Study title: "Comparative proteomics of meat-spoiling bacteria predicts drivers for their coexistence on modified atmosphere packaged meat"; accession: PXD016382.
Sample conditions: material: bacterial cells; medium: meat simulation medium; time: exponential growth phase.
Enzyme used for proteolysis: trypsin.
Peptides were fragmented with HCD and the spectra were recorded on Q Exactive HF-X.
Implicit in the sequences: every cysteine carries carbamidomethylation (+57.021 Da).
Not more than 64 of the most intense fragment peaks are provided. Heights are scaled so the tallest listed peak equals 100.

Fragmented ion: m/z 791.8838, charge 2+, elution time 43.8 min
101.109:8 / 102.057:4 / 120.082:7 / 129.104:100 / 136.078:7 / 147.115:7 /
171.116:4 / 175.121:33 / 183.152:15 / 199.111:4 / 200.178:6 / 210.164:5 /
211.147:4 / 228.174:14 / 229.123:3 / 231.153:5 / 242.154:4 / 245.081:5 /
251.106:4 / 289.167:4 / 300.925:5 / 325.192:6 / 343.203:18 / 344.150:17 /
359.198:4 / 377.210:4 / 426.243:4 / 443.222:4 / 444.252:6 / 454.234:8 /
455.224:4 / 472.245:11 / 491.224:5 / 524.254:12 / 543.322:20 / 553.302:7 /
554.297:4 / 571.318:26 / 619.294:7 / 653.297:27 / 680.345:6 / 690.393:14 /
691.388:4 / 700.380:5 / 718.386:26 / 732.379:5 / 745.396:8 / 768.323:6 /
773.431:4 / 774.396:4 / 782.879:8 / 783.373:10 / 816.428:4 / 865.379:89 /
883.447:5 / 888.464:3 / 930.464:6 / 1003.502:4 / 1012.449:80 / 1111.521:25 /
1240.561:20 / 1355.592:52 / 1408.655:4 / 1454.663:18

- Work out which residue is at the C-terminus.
  It is arginine (R).

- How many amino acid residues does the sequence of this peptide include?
  Number of residues: 13.

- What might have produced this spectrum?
  * KVDEVFPDESFDR 99%

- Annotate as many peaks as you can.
  175.12: y1, 524.25: y4, 653.30: y5, 768.32: y6, 865.38: y7, 1012.45: y8, 1111.52: y9, 1240.56: y10, 1355.59: y11, 1454.66: y12, 228.17: b2, 343.20: b3, 472.25: b4, 571.32: b5, 718.39: b6, 930.46: b8, 1408.66: b12, 210.16: b2-H2O, 211.15: b2-NH3, 325.19: b3-H2O, 454.23: b4-H2O, 455.22: b4-NH3, 553.30: b5-H2O, 700.38: b6-H2O, 101.11: a1, 200.18: a2, 444.25: a4, 543.32: a5, 690.39: a6, 782.88: prec-H2O^2+, 783.37: prec-NH3^2+, 229.12: EV internal, 245.08: DE internal, 344.15: VDE internal, 443.22: VDEV internal, 102.06: imm. E, 120.08: imm. F

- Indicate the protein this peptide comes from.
  16S rRNA (cytosine(967)-C(5))-methyltransferase (rsmB, A0AAW9JV06, Carnobacterium maltaromaticum), residues 331 to 343.

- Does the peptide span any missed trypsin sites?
  Missed after K1; count 1.